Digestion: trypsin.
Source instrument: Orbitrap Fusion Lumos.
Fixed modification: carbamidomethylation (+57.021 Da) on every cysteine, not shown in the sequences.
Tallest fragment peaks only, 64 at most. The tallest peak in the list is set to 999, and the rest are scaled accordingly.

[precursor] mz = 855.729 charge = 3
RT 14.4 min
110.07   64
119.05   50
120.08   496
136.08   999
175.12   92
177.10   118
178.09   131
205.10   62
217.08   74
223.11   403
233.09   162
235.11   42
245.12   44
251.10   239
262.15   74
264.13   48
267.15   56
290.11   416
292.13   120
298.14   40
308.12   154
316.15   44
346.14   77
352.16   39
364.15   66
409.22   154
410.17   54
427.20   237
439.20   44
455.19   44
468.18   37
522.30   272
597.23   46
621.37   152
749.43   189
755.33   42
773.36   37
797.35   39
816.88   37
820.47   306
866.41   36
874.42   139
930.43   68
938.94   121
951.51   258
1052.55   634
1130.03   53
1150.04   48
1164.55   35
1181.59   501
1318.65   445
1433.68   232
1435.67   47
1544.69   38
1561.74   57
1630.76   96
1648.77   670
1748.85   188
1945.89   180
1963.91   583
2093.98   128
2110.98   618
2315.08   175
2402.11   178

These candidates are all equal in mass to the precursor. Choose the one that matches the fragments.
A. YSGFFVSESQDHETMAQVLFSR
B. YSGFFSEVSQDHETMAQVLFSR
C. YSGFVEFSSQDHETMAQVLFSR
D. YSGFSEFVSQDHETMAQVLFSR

Option B: YSGFFSEVSQDHETMAQVLFSR. How many b and y ions match? 21 for A, 23 for B, 20 for C and 21 for D.

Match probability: 99%
Fragment ions: imm. H at 110.07, imm. F at 120.08, imm. Y at 136.08, y1 at 175.12, int(GF-CO) at 177.10, int(GF) at 205.10, int(SE) at 217.08, a2 at 223.11, b2-H2O at 233.09, int(FS) at 235.11, y2-NH3 at 245.12, b2 at 251.10, y2 at 262.15, b3-H2O at 290.11, int(SGF) at 292.13, b3 at 308.12, int(FSE-H2O) at 346.14, int(GFF) at 352.16, int(FSE) at 364.15, y3 at 409.22, a4 at 427.20, int(SGFF) at 439.20, b4 at 455.19, int(SQDH) at 468.18, y4 at 522.30, y5 at 621.37, y6 at 749.43, y7 at 820.47, y15 2+ at 874.42, y16-NH3 2+ at 930.43, y16 2+ at 938.94, y8 at 951.51, y9 at 1052.55, y10 at 1181.59, y11 at 1318.65, y12 at 1433.68, y13 at 1561.74, y14-H2O at 1630.76, y14 at 1648.77, y17-H2O at 1945.89, y17 at 1963.91, y18-NH3 at 2093.98, y18 at 2110.98, y20 at 2315.08, y21 at 2402.11